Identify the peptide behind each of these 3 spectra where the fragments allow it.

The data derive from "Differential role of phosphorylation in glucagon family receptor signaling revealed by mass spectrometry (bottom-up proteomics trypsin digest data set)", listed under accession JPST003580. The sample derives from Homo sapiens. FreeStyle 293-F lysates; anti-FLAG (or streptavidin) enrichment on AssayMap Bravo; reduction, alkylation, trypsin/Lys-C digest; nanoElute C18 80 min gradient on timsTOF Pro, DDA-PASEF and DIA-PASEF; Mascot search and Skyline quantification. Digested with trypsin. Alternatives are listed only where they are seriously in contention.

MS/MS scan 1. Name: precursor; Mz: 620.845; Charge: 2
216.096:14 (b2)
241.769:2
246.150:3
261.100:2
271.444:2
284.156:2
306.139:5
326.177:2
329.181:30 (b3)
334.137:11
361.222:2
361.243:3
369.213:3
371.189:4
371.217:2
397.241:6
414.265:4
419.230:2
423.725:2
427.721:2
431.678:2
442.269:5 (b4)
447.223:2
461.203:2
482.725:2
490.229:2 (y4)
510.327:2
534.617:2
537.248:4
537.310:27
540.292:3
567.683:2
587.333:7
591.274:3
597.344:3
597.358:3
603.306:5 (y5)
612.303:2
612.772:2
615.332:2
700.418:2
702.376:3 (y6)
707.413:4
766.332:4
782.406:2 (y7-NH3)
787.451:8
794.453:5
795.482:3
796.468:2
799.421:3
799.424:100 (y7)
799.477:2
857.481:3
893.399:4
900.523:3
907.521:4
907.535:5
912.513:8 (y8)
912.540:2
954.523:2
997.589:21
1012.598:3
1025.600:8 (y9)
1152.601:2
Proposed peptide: TNIIPVLEDAR
Certainty: 50%
Lower-ranked matches: TNIIPVIEDAR - 50%

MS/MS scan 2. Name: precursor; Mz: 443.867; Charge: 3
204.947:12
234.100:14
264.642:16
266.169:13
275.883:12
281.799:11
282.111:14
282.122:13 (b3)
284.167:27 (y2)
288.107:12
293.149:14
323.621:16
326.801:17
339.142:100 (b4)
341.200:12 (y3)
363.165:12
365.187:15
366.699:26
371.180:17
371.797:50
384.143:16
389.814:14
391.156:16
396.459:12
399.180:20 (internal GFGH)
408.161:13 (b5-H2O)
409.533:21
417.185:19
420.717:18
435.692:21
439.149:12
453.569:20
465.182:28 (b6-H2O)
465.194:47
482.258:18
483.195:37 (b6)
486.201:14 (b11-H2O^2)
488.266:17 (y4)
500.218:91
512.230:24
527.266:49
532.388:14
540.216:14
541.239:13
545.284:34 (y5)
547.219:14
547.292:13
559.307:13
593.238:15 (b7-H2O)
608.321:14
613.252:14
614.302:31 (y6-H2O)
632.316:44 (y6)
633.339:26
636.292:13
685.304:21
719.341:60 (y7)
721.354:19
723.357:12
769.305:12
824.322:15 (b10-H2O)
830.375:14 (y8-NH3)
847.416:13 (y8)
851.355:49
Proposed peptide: HGSGSGQSSGFGHK
Certainty: 99%
PTMs: none

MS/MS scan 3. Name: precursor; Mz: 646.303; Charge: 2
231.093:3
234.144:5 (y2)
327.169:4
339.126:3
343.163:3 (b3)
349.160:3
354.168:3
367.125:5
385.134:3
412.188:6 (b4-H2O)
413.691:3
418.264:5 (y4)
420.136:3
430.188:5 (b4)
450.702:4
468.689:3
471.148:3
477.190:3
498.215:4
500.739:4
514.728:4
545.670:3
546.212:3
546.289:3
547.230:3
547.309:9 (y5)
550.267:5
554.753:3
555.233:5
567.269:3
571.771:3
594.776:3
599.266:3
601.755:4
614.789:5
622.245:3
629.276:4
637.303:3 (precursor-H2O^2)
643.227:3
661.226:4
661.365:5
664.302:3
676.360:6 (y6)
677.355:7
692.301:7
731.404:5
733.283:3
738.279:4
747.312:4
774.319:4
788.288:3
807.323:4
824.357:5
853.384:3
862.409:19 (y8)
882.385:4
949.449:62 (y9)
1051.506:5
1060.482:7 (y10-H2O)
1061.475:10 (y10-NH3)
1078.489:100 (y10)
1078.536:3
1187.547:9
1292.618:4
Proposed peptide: NVESGEEELASK
Certainty: 99%
PTMs: none